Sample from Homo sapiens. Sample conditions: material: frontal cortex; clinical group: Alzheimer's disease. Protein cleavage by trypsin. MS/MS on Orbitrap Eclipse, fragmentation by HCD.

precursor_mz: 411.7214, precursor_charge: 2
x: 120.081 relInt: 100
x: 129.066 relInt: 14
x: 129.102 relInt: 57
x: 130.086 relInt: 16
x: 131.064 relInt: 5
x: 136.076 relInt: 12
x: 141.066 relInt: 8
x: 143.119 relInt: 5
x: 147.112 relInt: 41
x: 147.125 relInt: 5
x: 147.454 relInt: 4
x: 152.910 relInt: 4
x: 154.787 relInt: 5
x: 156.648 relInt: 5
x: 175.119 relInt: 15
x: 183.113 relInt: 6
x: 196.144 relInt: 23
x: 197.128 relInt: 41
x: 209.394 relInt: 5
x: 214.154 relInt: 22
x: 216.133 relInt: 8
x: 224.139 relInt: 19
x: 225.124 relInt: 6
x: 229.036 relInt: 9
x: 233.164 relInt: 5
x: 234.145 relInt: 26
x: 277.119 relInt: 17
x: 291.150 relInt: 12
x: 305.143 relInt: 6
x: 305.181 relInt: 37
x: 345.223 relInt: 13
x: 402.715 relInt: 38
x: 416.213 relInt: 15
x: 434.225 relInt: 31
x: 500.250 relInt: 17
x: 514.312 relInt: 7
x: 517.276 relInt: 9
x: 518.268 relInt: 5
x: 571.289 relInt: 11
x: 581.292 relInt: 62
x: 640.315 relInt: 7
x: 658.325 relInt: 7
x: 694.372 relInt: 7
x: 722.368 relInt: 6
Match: QLFEASK (98%)
Formula: C37H59N9O12 | Error: -0.1 ppm | Intensity explained: 71% | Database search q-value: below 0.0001 | Observed mass: 821.428 Da
Annotation: 120.08: imm. F; 129.10: y1-H2O; 130.09: y1-NH3; 147.11: y1; 214.15: a2; 216.13: y2-H2O; 224.14: b2-H2O; 225.12: b2-NH3; 234.15: y2; 277.12: FE internal; 291.15: y5++; 305.18: y3; 402.72: precursor-H2O++; 416.21: y4-H2O; 434.23: y4; 500.25: b4-H2O; 571.29: b5-H2O; 581.29: y5; 658.33: b6-H2O; 694.37: y6